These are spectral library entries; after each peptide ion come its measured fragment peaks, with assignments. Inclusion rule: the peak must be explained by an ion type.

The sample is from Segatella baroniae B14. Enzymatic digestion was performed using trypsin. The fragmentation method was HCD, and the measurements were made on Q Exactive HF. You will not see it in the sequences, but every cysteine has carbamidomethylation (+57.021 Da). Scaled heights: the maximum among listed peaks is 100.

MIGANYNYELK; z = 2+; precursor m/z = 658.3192
101.07 2 GA-CO internal
104.05 18 immonium M
129.07 1 GA internal
129.10 4 y1-H2O
130.09 3 y1-NH3
136.08 3 immonium Y
143.12 3 IG-CO internal
147.11 5 y1
171.11 3 IG internal
217.14 100 a2
242.15 1 IGA internal
243.11 3 GAN internal
245.13 12 b2
250.12 2 NY-CO internal
260.20 7 y2
278.11 6 NY internal
293.11 2 YE internal
302.15 10 b3
371.23 4 y3-H2O
389.24 4 y3
392.16 2 NYN internal
406.17 2 GANY internal
407.15 3 NYE internal
552.30 9 y4
666.34 9 y5
829.41 8 y6
926.42 3 y7-NH3
943.45 10 y7
1014.49 5 y8
1054.48 3 y9-NH3
1071.51 50 y9
1184.59 4 y10
Reliability: 99%

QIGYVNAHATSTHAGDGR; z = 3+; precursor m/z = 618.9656
129.07 22 AG internal
136.08 77 immonium Y
175.12 14 y1
193.10 25 GY-CO internal
209.10 21 AH internal
214.16 69 a2
221.09 8 GY internal
224.14 15 b2-H2O
225.12 10 b2-NH3
232.14 100 y2
242.15 9 b2
306.65 13 y6 2+
323.15 10 NAH internal
404.19 24 y4
433.22 14 b8-H2O 2+
445.21 19 b4-NH3
468.74 10 b9-H2O 2+
475.23 50 y5
486.73 13 y10 2+
538.58 7 y16 3+
546.25 13 y11-H2O 2+
555.26 50 y11 2+
590.78 25 y12 2+
612.29 30 y6
612.96 55 precursor-H2O 3+
613.30 72 precursor-NH3 3+
639.29 12 y13-NH3 2+
647.80 47 y13 2+
657.34 10 b6-H2O
688.82 8 y14-NH3 2+
697.33 43 y14 2+
713.33 31 y7
728.38 22 b7-H2O
778.87 8 y15 2+
798.37 15 y16-H2O 2+
798.87 18 y16-NH3 2+
800.36 39 y8
803.38 11 b16-H2O 2+
807.38 99 y16 2+
863.92 9 y17 2+
901.41 84 y9
972.45 89 y10
1109.51 27 y11
1180.55 8 y12
1294.59 9 y13
Reliability: 99%

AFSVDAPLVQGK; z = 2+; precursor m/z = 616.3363
86.10 26 immonium L/I
120.08 100 immonium F
129.10 19 y1-H2O
130.09 6 y1-NH3
147.11 12 y1
183.15 5 PL-CO internal
186.09 6 QG internal
187.07 5 DA internal
187.11 12 y2-NH3
191.12 91 a2
200.14 5 VQ-CO internal
204.13 15 y2
211.14 10 PL internal
219.11 48 b2
228.13 6 VQ internal
235.11 7 FS internal
284.12 9 DAP internal
288.13 42 b3-H2O
302.13 13 SVD internal
306.14 23 b3
310.21 8 PLV internal
314.18 13 y3-H2O
315.16 14 y3-NH3
332.19 33 y3
387.20 6 b4-H2O
397.21 9 DAPL internal
431.26 20 y4
438.27 11 PLVQ internal
641.40 63 y6
712.44 28 y7
801.41 5 b8
827.46 48 y8
926.53 12 y9
1013.56 28 y10
Reliability: 99%

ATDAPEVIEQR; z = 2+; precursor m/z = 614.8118
86.10 12 immonium L/I
145.10 12 a2
155.08 13 b2-H2O
159.08 3 DA-CO internal
169.10 2 AP internal
173.09 12 b2
175.12 13 y1
187.07 2 DA internal
199.07 2 TD-H2O internal
199.11 7 PE-CO internal
217.08 5 TD internal
227.10 11 PE internal
270.11 37 b3-H2O
288.12 44 b3
303.18 16 y2
326.17 7 PEV internal
331.16 7 a4
341.15 4 b4-H2O
359.16 9 b4
426.73 3 y7-H2O 2+
432.22 9 y3
435.74 32 y7 2+
471.25 2 y8 2+
545.30 16 y4
644.37 21 y5
773.42 14 y6
853.44 3 y7-NH3
870.47 100 y7
941.51 11 y8
1056.53 17 y9
Reliability: 99%

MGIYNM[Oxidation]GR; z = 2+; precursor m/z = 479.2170
86.10 100 immonium L/I
87.06 4 immonium N
104.05 63 immonium M
136.08 18 immonium Y
143.12 11 GI-CO internal
161.07 7 a2
171.11 2 GI internal
175.12 5 y1
189.07 34 b2
232.14 6 y2
274.16 3 a3
278.11 3 YN internal
302.15 12 b3
315.18 3 y3-CH4SO
328.65 5 y5 2+
379.17 4 y3
429.22 16 y4-CH4SO
476.19 2 y4-NH3
493.22 23 y4
592.28 51 y5-CH4SO
639.26 2 y5-NH3
656.28 44 y5
705.37 8 y6-CH4SO
762.39 25 y7-CH4SO
769.37 4 y6
826.39 17 y7
Reliability: 99%

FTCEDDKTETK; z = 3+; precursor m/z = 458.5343
120.08 100 immonium F
129.10 27 y1-H2O
133.04 7 immonium C(cam)
147.11 6 y1
221.13 13 a2
248.16 22 y2
262.09 12 TC internal
272.07 6 CE-H2O internal
290.08 9 CE internal
478.26 9 y4
563.24 16 y9 2+
613.77 9 y10 2+
721.37 8 y6
836.40 16 y7
947.42 8 y8-H2O
965.43 10 y8
Reliability: 99%